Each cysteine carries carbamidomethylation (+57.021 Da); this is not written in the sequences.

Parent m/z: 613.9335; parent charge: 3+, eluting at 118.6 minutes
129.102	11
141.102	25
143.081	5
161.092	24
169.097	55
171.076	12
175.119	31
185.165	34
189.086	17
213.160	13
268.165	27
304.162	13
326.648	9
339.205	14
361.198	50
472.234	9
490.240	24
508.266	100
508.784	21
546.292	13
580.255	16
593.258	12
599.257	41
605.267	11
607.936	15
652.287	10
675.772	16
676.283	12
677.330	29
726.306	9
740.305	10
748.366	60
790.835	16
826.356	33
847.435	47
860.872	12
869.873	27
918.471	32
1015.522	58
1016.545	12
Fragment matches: y1 +R at 175.12 | y2 +W at 361.20 | y3 +E at 490.24 | y4 +D at 605.27 | y12(2+) at 790.84 | y13(2+) +A at 826.36 | y14(2+) +S at 869.87 | b2 +TS at 189.09 | y3-H2O at 472.23 | y14-H2O(2+) at 860.87 | b2-H2O at 171.08 | a2 at 161.09 | parent-H2O(3+) at 607.94
Call: TSASQYALFVEDEWR, carrying a calcium ion in place of two protons (+37.947 Da) at an undetermined site (very likely)
Organism: Escherichia coli

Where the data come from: Species listed for the study: Escherichia coli and Bacillus subtilis subsp. subtilis 6051-HGW. Sample details: strain: K12; material: cells; medium: M9 minimal medium with glucose; treatment: glucose-2-13C labeling; dose: 0% 13C2 glucose (natural abundance). enzyme=trypsin. Instrument: Q Exactive Plus, HCD.